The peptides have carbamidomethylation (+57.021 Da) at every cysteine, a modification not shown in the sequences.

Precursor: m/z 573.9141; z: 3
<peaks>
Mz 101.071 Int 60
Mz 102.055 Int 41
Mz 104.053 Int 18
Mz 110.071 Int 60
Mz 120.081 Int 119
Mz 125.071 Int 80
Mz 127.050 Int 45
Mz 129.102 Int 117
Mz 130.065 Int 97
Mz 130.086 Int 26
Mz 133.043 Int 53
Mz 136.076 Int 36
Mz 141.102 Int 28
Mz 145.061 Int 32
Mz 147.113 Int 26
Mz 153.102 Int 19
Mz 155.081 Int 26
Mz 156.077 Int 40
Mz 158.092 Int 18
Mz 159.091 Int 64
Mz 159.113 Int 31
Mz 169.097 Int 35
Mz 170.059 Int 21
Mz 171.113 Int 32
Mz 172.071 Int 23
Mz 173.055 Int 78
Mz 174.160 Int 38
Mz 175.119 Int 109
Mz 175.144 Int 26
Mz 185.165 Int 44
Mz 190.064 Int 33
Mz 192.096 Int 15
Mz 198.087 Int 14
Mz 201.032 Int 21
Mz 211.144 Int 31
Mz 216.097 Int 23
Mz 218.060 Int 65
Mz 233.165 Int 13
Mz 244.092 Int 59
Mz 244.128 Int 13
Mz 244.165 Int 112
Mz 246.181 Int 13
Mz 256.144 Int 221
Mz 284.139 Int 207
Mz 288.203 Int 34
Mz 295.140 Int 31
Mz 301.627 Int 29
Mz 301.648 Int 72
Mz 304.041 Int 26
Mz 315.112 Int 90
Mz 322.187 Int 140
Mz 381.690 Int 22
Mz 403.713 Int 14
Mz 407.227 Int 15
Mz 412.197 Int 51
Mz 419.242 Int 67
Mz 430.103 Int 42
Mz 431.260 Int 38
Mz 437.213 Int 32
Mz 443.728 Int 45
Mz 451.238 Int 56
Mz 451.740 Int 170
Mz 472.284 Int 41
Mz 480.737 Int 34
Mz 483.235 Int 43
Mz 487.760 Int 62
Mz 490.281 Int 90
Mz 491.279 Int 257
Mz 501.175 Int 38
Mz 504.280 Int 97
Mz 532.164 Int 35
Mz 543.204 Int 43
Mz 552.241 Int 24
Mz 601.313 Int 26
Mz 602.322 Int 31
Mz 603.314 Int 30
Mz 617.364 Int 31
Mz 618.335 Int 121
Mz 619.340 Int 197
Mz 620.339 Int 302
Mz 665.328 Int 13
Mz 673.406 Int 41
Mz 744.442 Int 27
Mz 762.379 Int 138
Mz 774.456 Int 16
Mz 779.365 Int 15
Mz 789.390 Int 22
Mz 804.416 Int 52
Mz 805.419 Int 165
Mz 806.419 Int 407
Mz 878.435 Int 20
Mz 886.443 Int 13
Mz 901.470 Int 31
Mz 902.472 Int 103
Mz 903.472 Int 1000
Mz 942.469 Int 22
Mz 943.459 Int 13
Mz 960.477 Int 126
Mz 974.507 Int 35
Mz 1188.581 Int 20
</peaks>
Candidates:
1) GCPGCPMPTPLDDFR - very strong, 99%
Elemental formula: C72H110N20O23S3 | Calculated monoisotopic mass: 1718.7215 Da | Precursor mass error: -0.6 ppm | Bond coverage: 10 of 14 | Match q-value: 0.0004 | From protein: Fetuin-B (fetub.L, A0A1L8GA27) | Taxon: Xenopus laevis | Measured neutral mass: 1718.720 Da | Stretches of unproven order: G1-C2, G4-C5, P6-M7, P8-T9
What each peak is: 104.05 -> imm. M, 120.08 -> imm. F, 133.04 -> imm. C(cam), 158.09 -> y1-NH3, 175.12 -> y1, 190.06 -> a2, 218.06 -> b2, 315.11 -> b3, 322.19 -> y2, 381.69 -> y6++, 437.21 -> y3, 532.16 -> b5, 552.24 -> y4, 665.33 -> y5, 762.38 -> y6, 942.47 -> y8-H2O, 943.46 -> y8-NH3, 960.48 -> y8, 1188.58 -> y10

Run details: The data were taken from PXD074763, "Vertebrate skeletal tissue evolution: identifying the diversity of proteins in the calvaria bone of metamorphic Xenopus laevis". organism=Xenopus laevis. Stage NF60 calvaria cleaned with collagenase/trypsin and dried, chondroitinase-treated, then extracted sequentially with 4 M guanidine (E1) and 0.5 M EDTA (E2). SP3 cleanup and trypsin digestion, reversed-phase nanoLC on UltiMate 3000 with Q Exactive HF-X, HCD. Experimental condition: material: calvaria bone (frontoparietal); time: stage NF60 (metamorphic tadpole). The peptides come from proteins digested with trypsin. MS used: Q Exactive HF-X. The software merged each recognised isotope cluster into one peak at charge 1.